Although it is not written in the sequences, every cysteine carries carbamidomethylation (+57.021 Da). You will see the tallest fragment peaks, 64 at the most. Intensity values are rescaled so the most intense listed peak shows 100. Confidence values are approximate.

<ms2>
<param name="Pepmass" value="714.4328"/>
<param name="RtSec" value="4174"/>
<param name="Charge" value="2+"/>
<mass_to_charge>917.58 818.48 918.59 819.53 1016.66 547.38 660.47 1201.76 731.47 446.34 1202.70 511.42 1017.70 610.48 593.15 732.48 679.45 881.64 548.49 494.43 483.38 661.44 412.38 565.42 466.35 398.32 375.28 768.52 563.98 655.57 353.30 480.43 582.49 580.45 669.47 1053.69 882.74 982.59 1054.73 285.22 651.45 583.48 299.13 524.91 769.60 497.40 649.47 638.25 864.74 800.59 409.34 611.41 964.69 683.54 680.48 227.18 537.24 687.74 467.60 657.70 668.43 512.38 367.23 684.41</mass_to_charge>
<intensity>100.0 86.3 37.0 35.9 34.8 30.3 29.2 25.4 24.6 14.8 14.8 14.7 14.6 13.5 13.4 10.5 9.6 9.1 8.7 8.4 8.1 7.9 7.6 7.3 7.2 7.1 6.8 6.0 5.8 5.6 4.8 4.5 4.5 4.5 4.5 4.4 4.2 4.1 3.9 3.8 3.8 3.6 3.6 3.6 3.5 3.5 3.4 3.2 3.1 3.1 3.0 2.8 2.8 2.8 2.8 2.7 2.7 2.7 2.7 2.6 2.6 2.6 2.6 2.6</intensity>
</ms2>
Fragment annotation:
375.28	y3
446.34	y4
547.38	y5
660.47	y6
731.47	y7
818.48	y8
917.58	y9
1016.66	y10
1201.76	y12
227.18	b2
412.38	b4
511.42	b5
610.48	b6
768.52	b8
881.64	b9
982.59	b10
1053.69	b11
800.59	y8-H2O
494.43	b5-NH3
679.45	b7-H2O
964.69	b10-H2O
483.38	a5
582.49	a6
669.47	a7
512.38	b5 iso1
548.49	y5 iso1
611.41	b6 iso1
661.44	y6 iso1
732.48	y7 iso1
769.60	b8 iso1
819.53	y8 iso1
882.74	b9 iso1
918.59	y9 iso1
1017.70	y10 iso1
1202.70	y12 iso1
Proposed peptides:
1. LIGQVVSALTASLR 99%
Monoisotopic mass: 1426.8508 Da; Intensity explained: 83%; Observed mass: 1426.851 Da; Residues the ladder does not order: G3-Q4, S12-R14

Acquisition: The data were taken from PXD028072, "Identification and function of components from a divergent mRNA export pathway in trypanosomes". Material from Trypanosoma cruzi Dm28c was analysed. Sample details: strain: Dm28c; genotype: wild type. The protease used was trypsin. MS/MS acquired on LTQ Orbitrap XL ETD. MS2 resolution: low (0.5 m/z tolerance).